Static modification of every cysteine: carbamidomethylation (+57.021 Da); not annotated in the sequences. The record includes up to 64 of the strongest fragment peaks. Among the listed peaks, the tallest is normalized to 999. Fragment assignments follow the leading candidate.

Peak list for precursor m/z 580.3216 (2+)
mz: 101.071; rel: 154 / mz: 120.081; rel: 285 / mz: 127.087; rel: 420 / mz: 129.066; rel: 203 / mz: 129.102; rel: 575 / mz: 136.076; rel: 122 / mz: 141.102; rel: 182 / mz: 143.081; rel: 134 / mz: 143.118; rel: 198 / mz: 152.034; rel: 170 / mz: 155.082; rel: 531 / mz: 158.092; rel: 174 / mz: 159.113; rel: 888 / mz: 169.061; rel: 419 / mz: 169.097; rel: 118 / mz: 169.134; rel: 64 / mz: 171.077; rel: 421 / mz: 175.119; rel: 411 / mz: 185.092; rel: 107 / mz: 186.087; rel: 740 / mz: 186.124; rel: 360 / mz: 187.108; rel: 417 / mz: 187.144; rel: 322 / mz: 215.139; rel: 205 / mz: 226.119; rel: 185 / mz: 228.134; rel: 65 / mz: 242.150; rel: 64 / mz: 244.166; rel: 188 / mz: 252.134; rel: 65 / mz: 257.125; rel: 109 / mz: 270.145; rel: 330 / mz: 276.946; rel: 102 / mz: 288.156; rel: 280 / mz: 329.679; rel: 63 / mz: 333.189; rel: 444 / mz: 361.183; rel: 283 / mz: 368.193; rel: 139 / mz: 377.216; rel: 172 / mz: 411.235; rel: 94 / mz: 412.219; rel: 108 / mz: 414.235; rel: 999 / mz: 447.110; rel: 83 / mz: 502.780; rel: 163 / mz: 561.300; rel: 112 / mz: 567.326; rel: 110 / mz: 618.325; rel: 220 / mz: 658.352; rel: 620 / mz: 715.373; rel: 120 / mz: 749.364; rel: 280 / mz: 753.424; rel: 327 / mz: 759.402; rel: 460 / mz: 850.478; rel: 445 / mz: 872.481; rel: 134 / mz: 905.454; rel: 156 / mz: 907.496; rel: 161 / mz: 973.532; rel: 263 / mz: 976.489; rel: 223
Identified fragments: 175.119 y1 +R, 333.189 y3 +TG, 561.300 y5 +LD, 658.352 y6 +P, 329.679 y6(2+), 759.402 y7 +T, 872.481 y8 +I, 973.532 y9 +T, 187.108 b2 +SV, 288.156 b3 +T, 158.092 y1-17, 169.097 b2-18, 270.145 b3-18, 159.113 a2
Call: SVTITPLDTGR
Certainty: confident
Mods: none; Mass error: +3.6 ppm; Intensity explained: 31%; Bond coverage: 7 of 10; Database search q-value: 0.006; Order not shown by the fragments: S1-V2, L7-D8, T9-G10

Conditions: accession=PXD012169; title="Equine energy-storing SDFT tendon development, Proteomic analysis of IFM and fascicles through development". The sample is from Equus caballus. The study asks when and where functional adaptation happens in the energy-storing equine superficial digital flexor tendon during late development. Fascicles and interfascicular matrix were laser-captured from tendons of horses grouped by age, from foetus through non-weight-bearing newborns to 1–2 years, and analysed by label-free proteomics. The protease here was trypsin. Data acquired on Q Exactive.